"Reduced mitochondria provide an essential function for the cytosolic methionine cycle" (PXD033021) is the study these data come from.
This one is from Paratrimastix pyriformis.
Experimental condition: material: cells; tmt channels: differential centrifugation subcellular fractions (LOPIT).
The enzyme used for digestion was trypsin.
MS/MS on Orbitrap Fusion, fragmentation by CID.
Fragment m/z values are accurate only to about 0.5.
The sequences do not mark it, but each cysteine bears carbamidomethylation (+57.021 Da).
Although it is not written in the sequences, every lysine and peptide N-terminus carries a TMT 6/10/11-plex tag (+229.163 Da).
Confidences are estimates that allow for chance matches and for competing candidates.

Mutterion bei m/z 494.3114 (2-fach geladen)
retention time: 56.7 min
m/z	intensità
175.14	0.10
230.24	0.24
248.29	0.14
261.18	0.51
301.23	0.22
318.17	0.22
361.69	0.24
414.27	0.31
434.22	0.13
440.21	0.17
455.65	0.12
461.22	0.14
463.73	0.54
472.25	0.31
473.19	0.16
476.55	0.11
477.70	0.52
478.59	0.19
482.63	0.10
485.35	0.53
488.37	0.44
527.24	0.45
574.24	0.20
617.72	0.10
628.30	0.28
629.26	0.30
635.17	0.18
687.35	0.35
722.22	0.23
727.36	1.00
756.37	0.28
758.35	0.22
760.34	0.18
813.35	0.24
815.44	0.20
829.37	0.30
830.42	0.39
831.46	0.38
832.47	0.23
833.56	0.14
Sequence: ALLTQGR
Confidence: 0.99
Other contenders: none
Modified residues: only the fixed ones | Molecular formula: C40[13C]4H79N12[15N]O12 | Calculated mass: 986.6076 Da | Precursor mass error: +0.7 ppm | Bonds covered: 6 of 6 | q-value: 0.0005 | Protein: Nuclear pore complex protein Nup85 (PAPYR_4953, A0ABQ8UMD2) | Location: 161-167 | Measured neutral mass: 986.608 Da
Interpreted peaks: y1 = 175.14, b1 = 301.23, b2 = 414.27, y4 = 461.22, p-18(2+) = 485.35, b3 = 527.24, y5 = 574.24, b4 = 628.30, y6 = 687.35, b5 = 756.37, b6 = 813.35